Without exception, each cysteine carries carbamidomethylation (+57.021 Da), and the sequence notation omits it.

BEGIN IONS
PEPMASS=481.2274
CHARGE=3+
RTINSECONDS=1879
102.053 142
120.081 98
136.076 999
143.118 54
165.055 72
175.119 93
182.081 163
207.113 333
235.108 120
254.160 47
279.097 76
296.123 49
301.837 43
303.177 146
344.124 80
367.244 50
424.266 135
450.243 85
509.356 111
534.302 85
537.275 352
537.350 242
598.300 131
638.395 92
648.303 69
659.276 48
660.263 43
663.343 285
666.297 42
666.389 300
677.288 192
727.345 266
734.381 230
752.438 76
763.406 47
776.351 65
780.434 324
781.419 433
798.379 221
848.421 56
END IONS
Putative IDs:
* YPTGGSNVESFGAR (prob. 90%)
Modifications: none; Elemental formula: C62H92N18O22; Monoisotopic mass: 1440.6634 Da; Mass error: -2.1 ppm; Explained intensity: 34%; Bond coverage: 6 of 13; Protein: 3-phytase (SMACR_02975, A0A8S8ZYR7); Position in protein: 208-221; Precursor neutral mass: 1440.660 Da; Residues whose order the peaks leave open: Y1-N7, G12-A13
Fragment matches: 120.081 = F immonium, 136.076 = Y immonium, 175.119 = y1, 303.177 = y3, 450.243 = y4, 537.275 = y5, 648.303 = y6-H2O, 659.276 = b7-H2O, 660.263 = b7-NH3, 677.288 = b7, 776.351 = b8

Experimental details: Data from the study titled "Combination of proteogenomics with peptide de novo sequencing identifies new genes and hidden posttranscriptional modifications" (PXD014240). The biological material was derived from Sordaria macrospora. Recorded for this sample: strain: R19027 (wild type); genotype: wild type; genome: PRJNA391581; material: mycelium; time: 7 days; medium: BMM liquid medium; method: trypsin digestion, pH 8. Digested with trypsin.